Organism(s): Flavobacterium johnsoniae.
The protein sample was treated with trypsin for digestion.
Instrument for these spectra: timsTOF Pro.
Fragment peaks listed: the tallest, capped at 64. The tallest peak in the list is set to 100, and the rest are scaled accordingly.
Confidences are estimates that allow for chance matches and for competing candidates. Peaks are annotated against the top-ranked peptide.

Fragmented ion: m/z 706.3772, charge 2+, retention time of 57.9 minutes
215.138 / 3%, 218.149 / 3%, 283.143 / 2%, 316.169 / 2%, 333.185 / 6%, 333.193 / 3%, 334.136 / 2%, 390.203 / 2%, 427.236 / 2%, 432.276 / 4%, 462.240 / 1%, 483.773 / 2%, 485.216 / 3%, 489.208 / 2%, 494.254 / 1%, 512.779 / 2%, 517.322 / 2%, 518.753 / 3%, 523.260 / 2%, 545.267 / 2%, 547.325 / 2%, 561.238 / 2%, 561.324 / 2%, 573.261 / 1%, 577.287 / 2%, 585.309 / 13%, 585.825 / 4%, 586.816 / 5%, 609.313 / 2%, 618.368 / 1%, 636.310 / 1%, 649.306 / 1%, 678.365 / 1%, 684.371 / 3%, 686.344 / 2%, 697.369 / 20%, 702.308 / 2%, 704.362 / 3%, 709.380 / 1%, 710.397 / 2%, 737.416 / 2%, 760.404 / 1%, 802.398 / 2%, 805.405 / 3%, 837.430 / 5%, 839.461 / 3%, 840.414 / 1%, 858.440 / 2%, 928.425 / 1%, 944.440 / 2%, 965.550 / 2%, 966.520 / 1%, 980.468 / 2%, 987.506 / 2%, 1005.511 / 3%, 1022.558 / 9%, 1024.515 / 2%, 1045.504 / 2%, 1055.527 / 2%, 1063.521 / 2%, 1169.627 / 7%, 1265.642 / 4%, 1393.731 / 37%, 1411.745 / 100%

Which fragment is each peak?
a(2): 215.138
y(2): 218.149
internal FGK: 333.193
b(3): 390.203
y(4): 432.276
y(5): 561.324
y(10)^2: 585.309
b(6)-H2O: 686.344
parent-H2O^2: 697.369
b(6): 704.362
y(7): 837.430
b(8): 980.468
y(9)-NH3: 1005.511
y(9): 1022.558
b(9)-H2O: 1063.521
y(10): 1169.627
b(11): 1265.642
parent: 1411.745

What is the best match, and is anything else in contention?
EIFGKEFETIAK, 0.99

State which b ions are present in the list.
b3, b6, b8 and b11.

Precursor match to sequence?
We calculate m/z 706.3770, so the error is +0.3 ppm.

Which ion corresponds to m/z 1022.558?
The peak at m/z 1022.558 comes from y(9), that is, the last 9 residues (GKEFETIAK), charge 1+.

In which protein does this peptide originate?
Glutamine synthetase type III (BKM63_12630, A0A1J7BRR6), residues 636 to 647 (shared; other genes: 1).